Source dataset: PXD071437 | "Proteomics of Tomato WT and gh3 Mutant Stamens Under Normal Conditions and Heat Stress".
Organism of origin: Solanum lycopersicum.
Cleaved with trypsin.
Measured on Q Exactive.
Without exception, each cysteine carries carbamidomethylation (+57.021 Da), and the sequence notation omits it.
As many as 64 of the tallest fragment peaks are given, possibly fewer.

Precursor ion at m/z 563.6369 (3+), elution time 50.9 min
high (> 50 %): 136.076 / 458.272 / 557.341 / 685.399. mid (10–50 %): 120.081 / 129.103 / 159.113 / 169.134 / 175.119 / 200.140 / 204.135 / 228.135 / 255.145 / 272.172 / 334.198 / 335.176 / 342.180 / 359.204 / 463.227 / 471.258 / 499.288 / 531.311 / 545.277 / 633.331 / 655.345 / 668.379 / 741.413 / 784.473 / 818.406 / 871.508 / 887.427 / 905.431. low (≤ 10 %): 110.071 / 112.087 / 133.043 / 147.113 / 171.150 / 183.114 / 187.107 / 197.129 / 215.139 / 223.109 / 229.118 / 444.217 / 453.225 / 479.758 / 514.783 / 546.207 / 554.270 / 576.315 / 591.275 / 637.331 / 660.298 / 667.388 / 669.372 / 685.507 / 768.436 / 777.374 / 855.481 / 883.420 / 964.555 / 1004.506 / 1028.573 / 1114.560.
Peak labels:
ion	m/z
immonium R-NH3	112.087
immonium Y	136.076
int. SV-CO	159.113
y1	175.119
int. SV	187.107
a2	200.140
b2	228.135
y2-NH3	255.145
y2	272.172
y6-H2O^2+	334.198
y3-NH3	342.180
y3	359.204
b8-H2O^2+	444.217
b8^2+	453.225
y4	458.272
b4	471.258
y5	557.341
b6-H2O	637.331
b6	655.345
y6-H2O	667.388
y6-NH3	668.379
y6	685.399
y7	784.473
b7	818.406
y8	871.508
b8-H2O	887.427
b8	905.431
b9	1004.506
b10-H2O	1114.560
Sequence: NLKDPSYSVQVVSPR
Conf.: 99%
Modified residues: none; Chemical formula: C74H121N21O24; Calculated mass: 1687.8893 Da; Error: -0.3 ppm; Cleavages seen: 11 of 14; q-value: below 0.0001; Neutral mass: 1687.889 Da; Order taken from the database: N1-L2, K3-D4, P5-S6